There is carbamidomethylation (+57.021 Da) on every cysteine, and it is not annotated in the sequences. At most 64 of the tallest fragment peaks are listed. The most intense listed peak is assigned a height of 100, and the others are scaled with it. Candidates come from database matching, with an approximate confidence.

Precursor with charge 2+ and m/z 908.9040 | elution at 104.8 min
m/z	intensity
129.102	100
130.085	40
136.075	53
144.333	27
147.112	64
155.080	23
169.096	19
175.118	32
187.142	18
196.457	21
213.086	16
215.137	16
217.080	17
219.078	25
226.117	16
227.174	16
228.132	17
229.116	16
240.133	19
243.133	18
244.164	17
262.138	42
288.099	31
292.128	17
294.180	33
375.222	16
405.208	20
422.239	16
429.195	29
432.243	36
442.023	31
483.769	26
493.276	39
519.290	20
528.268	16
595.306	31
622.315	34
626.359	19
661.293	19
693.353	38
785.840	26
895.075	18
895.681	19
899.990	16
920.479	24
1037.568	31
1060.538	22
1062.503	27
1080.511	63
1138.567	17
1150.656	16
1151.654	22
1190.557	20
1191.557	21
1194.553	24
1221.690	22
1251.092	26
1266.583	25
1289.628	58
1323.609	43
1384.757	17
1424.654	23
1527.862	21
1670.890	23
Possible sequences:
  MSSSTGWCNLAEAQFK	99%
Mods: only the fixed ones; Calculated monoisotopic mass: 1815.7920 Da; Mass error: +0.8 ppm; Matched intensity: 37%; Cleavages seen: 12 of 15; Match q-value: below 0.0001; Protein match: SKI3 subunit of superkiller complex (SKIC3, A0A671Y6Z5); Protein positions: 304-319
Identified fragments:
129.102	100	y1-H2O
130.085	40	y1-NH3
136.075	53	none
144.333	27	none
147.112	64	y1
155.080	23	none
169.096	19	none
175.118	32	none
187.142	18	none
196.457	21	none
213.086	16	none
215.137	16	none
217.080	17	none
219.078	25	b2
226.117	16	none
227.174	16	none
228.132	17	none
229.116	16	none
240.133	19	none
243.133	18	none
244.164	17	none
262.138	42	none
288.099	31	b3-H2O
292.128	17	none
294.180	33	y2
375.222	16	none
405.208	20	y3-NH3
422.239	16	y3
429.195	29	none
432.243	36	none
442.023	31	none
483.769	26	none
493.276	39	y4
519.290	20	none
528.268	16	none
595.306	31	none
622.315	34	y5
626.359	19	none
661.293	19	none
693.353	38	y6
785.840	26	none
895.075	18	none
895.681	19	none
899.990	16	none
920.479	24	y8
1037.568	31	none
1060.538	22	none
1062.503	27	y9-H2O
1080.511	63	y9
1138.567	17	none
1150.656	16	none
1151.654	22	none
1190.557	20	none
1191.557	21	none
1194.553	24	none
1221.690	22	none
1251.092	26	none
1266.583	25	y10
1289.628	58	none
1323.609	43	y11
1384.757	17	none
1424.654	23	y12
1527.862	21	none
1670.890	23	none

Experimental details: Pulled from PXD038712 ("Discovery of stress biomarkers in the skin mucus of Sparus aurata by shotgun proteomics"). Species: Sparus aurata. The peptides result from digestion with trypsin. For these measurements the instrument was Q Exactive.